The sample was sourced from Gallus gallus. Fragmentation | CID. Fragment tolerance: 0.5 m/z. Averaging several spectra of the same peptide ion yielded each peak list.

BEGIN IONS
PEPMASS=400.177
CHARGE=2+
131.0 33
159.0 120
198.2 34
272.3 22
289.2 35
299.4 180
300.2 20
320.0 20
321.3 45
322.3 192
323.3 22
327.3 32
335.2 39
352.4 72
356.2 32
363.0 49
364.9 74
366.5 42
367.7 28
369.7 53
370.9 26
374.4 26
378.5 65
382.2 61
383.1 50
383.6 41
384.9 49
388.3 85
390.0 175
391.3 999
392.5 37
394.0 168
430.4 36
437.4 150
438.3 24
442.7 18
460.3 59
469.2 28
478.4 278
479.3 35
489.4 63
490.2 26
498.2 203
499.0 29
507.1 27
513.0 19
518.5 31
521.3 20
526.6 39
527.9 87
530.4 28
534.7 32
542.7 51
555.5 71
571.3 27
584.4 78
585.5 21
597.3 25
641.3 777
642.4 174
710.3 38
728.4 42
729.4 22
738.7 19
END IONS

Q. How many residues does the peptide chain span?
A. Residue count: 7.

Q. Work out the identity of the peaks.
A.
478.4	y4
641.3	y5 +Y
728.4	y6 +S
159.0	b2 +AS
322.3	b3 +Y
437.4	b4 +D
460.3	y4-H2O
391.3	parent-H2O++
438.3	b4 isotope
479.3	y4 isotope
642.4	y5 isotope
729.4	y6 isotope

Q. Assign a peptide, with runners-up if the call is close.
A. ASYDTDK, probability 85%

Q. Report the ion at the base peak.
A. The peak at m/z 391.3 is parent-H2O++: the whole peptide after loss of water.